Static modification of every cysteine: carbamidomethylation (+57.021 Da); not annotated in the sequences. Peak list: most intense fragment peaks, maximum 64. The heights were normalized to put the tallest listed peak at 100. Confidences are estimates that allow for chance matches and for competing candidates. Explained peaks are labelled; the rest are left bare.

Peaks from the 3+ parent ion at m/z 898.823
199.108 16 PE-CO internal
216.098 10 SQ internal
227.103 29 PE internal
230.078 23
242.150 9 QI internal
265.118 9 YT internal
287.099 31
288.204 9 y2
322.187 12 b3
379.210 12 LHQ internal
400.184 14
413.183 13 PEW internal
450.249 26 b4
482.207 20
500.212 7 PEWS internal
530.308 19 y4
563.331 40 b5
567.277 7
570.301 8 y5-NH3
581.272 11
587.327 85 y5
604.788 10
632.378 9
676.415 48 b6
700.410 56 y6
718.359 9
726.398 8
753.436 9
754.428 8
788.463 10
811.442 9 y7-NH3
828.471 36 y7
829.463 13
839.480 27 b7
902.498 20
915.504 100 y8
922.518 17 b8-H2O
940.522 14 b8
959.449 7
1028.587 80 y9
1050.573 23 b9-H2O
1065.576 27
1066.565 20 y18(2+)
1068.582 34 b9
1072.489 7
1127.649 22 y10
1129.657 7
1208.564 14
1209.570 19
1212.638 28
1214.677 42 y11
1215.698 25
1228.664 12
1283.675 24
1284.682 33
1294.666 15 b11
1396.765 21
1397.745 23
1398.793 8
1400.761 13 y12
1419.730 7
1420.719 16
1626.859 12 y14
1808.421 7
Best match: ALHQIIYTQPEWSVLSQIGNQLR (confidence 99%)
Bonds covered: 17 of 22
Neutral mass: 2693.447 Da
Peptide ends: one end was not made by the enzyme
Order taken from the database: A1-H3, P10-E11, N20-Q21, L22-R23

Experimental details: The protease here was trypsin. Dissociation method: HCD.